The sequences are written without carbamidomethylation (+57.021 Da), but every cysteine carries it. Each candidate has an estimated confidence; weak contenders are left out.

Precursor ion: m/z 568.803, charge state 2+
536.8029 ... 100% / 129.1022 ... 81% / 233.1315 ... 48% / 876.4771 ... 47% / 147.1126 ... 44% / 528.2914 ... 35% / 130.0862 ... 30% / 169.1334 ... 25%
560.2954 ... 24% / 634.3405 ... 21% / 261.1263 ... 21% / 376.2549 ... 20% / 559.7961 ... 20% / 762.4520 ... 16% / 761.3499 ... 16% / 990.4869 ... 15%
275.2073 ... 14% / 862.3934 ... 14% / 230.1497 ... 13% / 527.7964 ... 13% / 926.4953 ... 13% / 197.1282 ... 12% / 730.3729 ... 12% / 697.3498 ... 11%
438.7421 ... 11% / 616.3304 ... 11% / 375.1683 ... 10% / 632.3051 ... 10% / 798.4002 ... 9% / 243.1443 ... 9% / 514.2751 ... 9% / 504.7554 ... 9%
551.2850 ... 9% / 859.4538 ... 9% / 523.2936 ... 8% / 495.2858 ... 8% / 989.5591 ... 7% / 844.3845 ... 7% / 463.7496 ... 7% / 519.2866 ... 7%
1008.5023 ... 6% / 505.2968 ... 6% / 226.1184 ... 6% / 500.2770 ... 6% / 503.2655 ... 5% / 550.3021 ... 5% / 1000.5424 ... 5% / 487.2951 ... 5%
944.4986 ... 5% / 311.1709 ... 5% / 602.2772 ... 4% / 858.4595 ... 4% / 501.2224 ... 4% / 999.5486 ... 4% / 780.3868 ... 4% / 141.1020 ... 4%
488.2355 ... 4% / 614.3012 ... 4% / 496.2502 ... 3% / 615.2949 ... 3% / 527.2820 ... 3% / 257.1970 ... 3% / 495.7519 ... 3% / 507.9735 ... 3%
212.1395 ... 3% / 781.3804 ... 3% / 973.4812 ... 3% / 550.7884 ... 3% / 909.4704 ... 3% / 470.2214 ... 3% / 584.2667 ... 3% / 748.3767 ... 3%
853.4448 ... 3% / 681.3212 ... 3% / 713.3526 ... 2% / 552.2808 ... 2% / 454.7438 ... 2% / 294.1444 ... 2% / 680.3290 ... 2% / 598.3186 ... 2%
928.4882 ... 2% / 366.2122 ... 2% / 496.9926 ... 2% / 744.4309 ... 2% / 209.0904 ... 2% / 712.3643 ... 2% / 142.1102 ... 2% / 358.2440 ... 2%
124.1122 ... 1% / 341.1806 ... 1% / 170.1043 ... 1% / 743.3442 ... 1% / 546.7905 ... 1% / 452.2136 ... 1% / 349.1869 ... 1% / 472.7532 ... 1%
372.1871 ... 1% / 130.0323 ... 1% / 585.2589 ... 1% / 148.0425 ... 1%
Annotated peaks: 147.1126 -> y1 +K, 275.2073 -> y2 +K, 376.2549 -> y3 +T, 505.2968 -> y4 +E, 634.3405 -> y5 +E, 876.4771 -> y7 +NK, 438.7421 -> y7^2, 989.5591 -> y8 +L, 495.2858 -> y8^2, 261.1263 -> b2 +M(ox)L, 375.1683 -> b3 +N, 503.2655 -> b4 +K, 632.3051 -> b5 +E, 761.3499 -> b6 +E, 862.3934 -> b7 +T, 990.4869 -> b8 +K, 495.7519 -> b8^2, 129.1022 -> y1-H2O, 130.0862 -> y1-NH3, 257.1970 -> y2-H2O, 358.2440 -> y3-H2O, 616.3304 -> y5-H2O, 744.4309 -> y6-H2O, 858.4595 -> y7-H2O, 859.4538 -> y7-NH3, 197.1282 -> b2-CH4SO, 311.1709 -> b3-CH4SO, 614.3012 -> b5-H2O, 697.3498 -> b6-CH4SO, 743.3442 -> b6-H2O, 798.4002 -> b7-CH4SO, 844.3845 -> b7-H2O, 926.4953 -> b8-CH4SO, 233.1315 -> a2, 536.8029 -> p-CH4SO^2, 559.7961 -> p-H2O^2, 560.2954 -> p-NH3^2, 212.1395 -> internal TK-H2O, 230.1497 -> internal TK, 243.1443 -> internal NK, 372.1871 -> internal NKE, 488.2355 -> internal KEET, 496.2502 -> b8^2 isotope
Likeliest peptide: M(ox)LNKEETKK, probability 0.99
PTMs: oxidation on M1 | Molecular formula: C47H85N13O17S | Bond coverage: 8 of 8 | Source protein: CD40 ligand (CD40LG, P29965) | Location: 99-107 | Protein's organism: Homo sapiens | Measured neutral mass: 1135.591 Da

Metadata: Sample from Homo sapiens. Fragmentation = HCD.